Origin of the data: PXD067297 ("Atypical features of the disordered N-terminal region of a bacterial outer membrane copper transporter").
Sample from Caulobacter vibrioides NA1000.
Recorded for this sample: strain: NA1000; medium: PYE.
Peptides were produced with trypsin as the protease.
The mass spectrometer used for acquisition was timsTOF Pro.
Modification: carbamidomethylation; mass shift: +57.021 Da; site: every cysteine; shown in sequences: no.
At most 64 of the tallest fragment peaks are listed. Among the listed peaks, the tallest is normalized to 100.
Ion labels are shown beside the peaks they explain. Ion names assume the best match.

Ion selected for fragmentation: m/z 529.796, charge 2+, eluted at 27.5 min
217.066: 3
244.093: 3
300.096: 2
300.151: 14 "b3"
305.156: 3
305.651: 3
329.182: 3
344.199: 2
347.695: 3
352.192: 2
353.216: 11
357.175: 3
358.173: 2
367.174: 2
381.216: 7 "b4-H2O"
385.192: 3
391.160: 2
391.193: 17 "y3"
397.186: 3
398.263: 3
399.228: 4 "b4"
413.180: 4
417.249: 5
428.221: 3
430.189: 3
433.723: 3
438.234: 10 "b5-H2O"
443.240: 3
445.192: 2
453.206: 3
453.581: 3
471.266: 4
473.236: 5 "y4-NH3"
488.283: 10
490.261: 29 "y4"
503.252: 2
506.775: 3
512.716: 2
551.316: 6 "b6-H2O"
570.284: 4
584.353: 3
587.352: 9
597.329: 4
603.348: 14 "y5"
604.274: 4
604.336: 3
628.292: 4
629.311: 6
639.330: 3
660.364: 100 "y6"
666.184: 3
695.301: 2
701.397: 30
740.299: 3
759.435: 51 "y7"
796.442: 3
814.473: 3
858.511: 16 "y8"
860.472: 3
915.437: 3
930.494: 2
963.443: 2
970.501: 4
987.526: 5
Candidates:
* EAVVGIVSER [0.99]
Molecular formula: C45H79N13O16 | Cleavages seen: 6 of 9 | Source protein: CBS domain containing protein (CCNA_02709, A0A0H3CBA0) | Residues: 45-54 | Residues the ladder does not order: E1-A2, S8-R10
Likely interfering peptide: AGDLNVALER, charge 2, m/z 529.28; its peaks: 244.093: b3; 357.175: b4; 488.283: y4; 570.284: b6; 587.352: y5; 701.397: y6; 814.473: y7